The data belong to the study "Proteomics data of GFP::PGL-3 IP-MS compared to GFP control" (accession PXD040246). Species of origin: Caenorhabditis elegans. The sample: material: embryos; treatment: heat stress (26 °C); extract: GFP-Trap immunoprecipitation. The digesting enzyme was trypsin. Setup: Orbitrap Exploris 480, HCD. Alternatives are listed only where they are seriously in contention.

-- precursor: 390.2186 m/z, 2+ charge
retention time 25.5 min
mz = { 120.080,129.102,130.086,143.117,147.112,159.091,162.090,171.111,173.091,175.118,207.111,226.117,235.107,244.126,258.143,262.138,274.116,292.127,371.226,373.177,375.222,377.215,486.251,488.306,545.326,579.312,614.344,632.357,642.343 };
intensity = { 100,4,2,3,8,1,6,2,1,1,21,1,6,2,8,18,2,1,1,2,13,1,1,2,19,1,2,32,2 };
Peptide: FSGIIDK - 0.99
Chemical formula: C36H58N8O11 | Intensity explained: 94% | From protein: glutamate--tRNA ligase (ears-1, Q23315) | Residues: 137-143 | Taxon: Caenorhabditis elegans | Observed mass: 778.423 Da | Order not shown by the fragments: none
Fragment assignments: y(1)+ +K at 147.112; y(2)+ +D at 262.138; y(3)+ +I at 375.222; y(4)+ +I at 488.306; y(5)+ +G at 545.326; y(6)+ +S at 632.357; b(2)+ +FS at 235.107; b(3)+ +G at 292.127; y(1)-H2O+ at 129.102; y(1)-NH3+ at 130.086; y(2)-H2O+ at 244.126; y(6)-H2O+ at 614.344; b(3)-H2O+ at 274.116; a(2)+ at 207.111; int. GI-CO at 143.117; int. GI at 171.111; int. SGI at 258.143; int. SGII at 371.226; imm. F at 120.080